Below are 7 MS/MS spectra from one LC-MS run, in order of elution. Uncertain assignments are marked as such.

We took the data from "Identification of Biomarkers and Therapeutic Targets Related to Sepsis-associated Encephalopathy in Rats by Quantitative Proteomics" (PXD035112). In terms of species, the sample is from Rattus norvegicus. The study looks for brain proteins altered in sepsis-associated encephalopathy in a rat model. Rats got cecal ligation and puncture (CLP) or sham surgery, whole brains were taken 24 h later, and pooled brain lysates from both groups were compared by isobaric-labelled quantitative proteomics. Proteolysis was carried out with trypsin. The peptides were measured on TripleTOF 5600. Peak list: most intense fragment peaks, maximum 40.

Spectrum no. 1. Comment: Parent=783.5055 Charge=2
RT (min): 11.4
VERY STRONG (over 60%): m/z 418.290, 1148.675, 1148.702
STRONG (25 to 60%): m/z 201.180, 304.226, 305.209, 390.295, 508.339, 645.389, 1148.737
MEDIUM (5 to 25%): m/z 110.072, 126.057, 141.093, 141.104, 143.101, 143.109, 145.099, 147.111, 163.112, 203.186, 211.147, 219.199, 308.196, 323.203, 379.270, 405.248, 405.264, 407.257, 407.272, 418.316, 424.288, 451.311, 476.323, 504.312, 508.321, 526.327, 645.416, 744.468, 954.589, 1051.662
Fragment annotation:
110.072 → immonium H
305.209 → whole tag
308.196 → internal PPL
390.295 → a1
405.248 → internal PPPL
418.290 → b1
451.311 → y1
504.312 → internal PPPLV
508.339 → y2
526.327 → y7(2+)
645.389 → y3
744.468 → y4
954.589 → y6
1051.662 → y7
1148.702 → y8
Proposed sequence: (itraq8)-IPPPLVHGK(itraq8)
Confidence: 99%
From protein: Creatine kinase U-type, mitochondrial (Ckmt1, P25809)
Location: 409-417
Residues whose order the peaks leave open: P4-L5

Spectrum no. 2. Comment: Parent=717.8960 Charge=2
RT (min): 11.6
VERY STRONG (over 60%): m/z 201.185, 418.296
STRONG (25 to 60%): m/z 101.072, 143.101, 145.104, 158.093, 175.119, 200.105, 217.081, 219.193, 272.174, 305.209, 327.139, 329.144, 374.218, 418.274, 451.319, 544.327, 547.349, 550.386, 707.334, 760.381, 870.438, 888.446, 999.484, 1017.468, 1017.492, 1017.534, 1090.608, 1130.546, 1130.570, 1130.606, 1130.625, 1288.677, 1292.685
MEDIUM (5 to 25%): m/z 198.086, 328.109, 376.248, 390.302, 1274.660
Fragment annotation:
101.072 → immonium Q
158.093 → y1-NH3
175.119 → y1
329.144 → internal EAQ
390.302 → a1
418.296 → b1
544.327 → y5
547.349 → b2
760.381 → y7
870.438 → y8-H2O
888.446 → y8
999.484 → y9-H2O
1017.492 → y9
Proposed sequence: (itraq8)-LEQSEAQLGR
Confidence: 99%
From protein: COP9 signalosome complex subunit 5 (Cops5, F7EUU4)
Location: 328-337
Residues whose order the peaks leave open: S4-E5, A6-G9

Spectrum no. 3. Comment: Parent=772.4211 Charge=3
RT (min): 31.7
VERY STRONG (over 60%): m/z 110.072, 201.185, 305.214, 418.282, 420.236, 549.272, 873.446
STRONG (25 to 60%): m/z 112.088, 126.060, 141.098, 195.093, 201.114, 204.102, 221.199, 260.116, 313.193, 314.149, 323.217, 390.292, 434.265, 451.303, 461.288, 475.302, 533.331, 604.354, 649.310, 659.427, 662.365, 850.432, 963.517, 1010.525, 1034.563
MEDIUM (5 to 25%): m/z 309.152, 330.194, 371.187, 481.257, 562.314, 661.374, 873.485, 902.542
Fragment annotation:
110.072 → immonium H
112.088 → immonium R-NH3
305.214 → whole tag
549.272 → b2
662.365 → b3
850.432 → b5
873.446 → y8
963.517 → b6
1010.525 → y9
1034.563 → b7
Proposed sequence: (itraq8)-EDLMGLAIGTHGSNIQQAR
Confidence: 90%
Residues whose order the peaks leave open: E1-D2, M4-G5, I8-T10, G12-R19

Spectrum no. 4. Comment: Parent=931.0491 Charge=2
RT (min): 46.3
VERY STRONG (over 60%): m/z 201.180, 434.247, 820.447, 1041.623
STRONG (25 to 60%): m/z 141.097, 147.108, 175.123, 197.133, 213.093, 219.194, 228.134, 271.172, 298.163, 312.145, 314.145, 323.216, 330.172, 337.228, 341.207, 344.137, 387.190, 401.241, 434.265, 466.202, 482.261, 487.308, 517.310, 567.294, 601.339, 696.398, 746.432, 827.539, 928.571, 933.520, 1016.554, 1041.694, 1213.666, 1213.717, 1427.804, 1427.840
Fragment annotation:
271.172 → y2-NH3
314.145 → internal NAQ
434.247 → b1
487.308 → y4
601.339 → y5
820.447 → b5
928.571 → y8
933.520 → b6
1016.554 → b7-H2O
1041.623 → y9
1213.666 → y11
1427.804 → y13
Proposed sequence: (itraq8)-ETIGDLTILNAQLR
Confidence: 90%
From protein: Contactin-2 (Cntn2, G3V758)
Location: 569-582
Residues whose order the peaks leave open: T2-I3, G4-D5, T7-L9, A11-R14

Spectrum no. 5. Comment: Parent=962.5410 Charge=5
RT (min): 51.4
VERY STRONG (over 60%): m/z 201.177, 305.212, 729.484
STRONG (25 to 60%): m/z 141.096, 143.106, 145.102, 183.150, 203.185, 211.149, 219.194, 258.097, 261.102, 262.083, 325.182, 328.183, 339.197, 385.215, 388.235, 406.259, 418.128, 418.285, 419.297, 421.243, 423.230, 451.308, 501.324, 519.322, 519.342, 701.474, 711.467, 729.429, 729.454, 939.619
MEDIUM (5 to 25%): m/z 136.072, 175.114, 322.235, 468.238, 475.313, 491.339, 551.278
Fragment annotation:
305.212 → whole tag
406.259 → b1
501.324 → b2-H2O
519.342 → b2
711.467 → b4-H2O
729.484 → b4
939.619 → b6
Proposed sequence: (itraq8)-TLPIPLQETYDVC(cam)EQPPPLNVLTPYRDDGK(itraq8)EGLK(itraq8)
Confidence: 60%

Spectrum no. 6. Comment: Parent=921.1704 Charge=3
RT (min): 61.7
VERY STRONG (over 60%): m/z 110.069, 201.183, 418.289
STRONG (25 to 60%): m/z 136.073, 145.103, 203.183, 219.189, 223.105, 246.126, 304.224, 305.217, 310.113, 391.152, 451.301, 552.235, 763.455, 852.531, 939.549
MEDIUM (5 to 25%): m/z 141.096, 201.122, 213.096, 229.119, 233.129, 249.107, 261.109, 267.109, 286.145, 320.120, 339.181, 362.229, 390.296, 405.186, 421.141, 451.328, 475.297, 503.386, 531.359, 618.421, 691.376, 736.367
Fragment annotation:
110.069 → immonium H
136.073 → immonium Y
310.113 → internal HGD
390.296 → a1
418.289 → b1
503.386 → a2
618.421 → b3
763.455 → b4-H2O
939.549 → b6
Proposed sequence: (itraq8)-LLSYASYC(cam)IEHGDLELAAK(itraq8)
Confidence: 60%

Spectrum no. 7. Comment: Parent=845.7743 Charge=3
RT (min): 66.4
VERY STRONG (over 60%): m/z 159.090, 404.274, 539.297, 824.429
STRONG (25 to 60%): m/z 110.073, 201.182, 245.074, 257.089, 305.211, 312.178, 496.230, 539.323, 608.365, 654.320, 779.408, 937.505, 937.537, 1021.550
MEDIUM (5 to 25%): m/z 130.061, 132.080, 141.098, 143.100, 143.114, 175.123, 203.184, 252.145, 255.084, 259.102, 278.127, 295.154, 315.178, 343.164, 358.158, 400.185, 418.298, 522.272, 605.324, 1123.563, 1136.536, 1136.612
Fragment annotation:
110.073 → immonium H
159.090 → immonium W
245.074 → internal ED
295.154 → y2-NH3
305.211 → whole tag
312.178 → y2
358.158 → internal LED
404.274 → b1
522.272 → y4-NH3
539.297 → y4
608.365 → b3
654.320 → y5
824.429 → y7
937.537 → y8
1021.550 → b7
Proposed sequence: (itraq8)-VGFGNLEDEFWLGLDNIHR
Confidence: 90%
From protein: Tenascin-R (Tnr, F1LQ63)
Location: 1199-1217
Residues whose order the peaks leave open: G2-F3, G4-E7, D8-W11, G13-L14, N16-I17, H18-R19